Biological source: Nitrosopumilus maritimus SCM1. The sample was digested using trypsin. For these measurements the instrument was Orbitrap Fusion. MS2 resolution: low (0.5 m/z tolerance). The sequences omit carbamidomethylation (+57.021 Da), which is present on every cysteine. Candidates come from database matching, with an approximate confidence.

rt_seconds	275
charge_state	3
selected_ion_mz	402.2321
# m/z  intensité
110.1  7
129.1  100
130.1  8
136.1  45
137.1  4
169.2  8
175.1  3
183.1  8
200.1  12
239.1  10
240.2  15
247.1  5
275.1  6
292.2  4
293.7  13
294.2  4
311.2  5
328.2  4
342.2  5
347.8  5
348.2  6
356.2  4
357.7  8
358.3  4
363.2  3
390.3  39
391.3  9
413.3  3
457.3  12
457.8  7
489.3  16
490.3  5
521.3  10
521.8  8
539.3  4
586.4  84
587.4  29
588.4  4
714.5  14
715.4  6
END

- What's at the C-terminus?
  R, that is, arginine.

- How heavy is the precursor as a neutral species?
  By the relation M = (m/z − 1.00728) × 3, M is 1203.674 Da.

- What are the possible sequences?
  YKAQKPVGTGR (confidence 0.99)

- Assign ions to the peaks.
  136.1 immonium Y
175.1 y1+
239.1 y7+++
292.2 b2+
293.7 y6++
357.7 y7++
363.2 b3+
390.3 y4+
391.3 y4+ isotope
457.3 y9++
489.3 y5+
490.3 y5+ isotope
521.3 y10++
586.4 y6+
587.4 y6+ isotope
714.5 y7+
715.4 y7+ isotope

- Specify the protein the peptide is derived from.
  Uncharacterized protein (Nmar_1599, A9A617), residues 10 to 20.